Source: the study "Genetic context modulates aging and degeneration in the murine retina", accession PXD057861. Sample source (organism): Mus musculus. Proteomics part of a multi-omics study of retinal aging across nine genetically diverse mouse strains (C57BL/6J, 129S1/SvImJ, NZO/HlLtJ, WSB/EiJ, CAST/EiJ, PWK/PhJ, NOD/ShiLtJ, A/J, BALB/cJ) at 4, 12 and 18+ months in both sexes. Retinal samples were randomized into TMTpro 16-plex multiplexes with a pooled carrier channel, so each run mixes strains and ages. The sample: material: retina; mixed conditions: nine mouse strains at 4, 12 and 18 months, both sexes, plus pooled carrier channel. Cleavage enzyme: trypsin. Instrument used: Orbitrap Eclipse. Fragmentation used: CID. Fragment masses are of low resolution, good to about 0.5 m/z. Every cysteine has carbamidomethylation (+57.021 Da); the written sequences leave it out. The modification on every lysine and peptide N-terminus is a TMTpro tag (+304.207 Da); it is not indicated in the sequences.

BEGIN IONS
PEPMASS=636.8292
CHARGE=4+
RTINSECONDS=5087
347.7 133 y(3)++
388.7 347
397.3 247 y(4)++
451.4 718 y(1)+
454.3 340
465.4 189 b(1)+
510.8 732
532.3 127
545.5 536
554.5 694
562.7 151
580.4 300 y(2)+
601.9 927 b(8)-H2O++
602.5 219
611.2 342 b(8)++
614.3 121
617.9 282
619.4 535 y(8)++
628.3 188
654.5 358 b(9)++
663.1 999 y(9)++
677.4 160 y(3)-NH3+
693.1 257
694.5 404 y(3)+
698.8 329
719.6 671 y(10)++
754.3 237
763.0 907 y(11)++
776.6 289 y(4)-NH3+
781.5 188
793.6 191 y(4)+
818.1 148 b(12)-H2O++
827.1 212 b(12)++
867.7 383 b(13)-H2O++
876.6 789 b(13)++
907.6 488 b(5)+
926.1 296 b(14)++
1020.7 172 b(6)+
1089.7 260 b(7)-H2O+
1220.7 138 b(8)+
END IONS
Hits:
#1 CPTDELSLSNCAVVNEK, 99%
Modified residues: only the fixed ones
Molecular formula: C94[13C]14H180N24[15N]4O37S2
Theoretical neutral mass: 2543.2857 Da
Precursor mass error: +0.8 ppm
Share of listed intensity explained: 68%
Bond coverage: 11 of 16
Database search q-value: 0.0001
Protein match: Vesicle-fusing ATPase (Nsf, P46460)
Residues: 11-27
Protein's organism: Mus musculus
Measured neutral mass: 2543.288 Da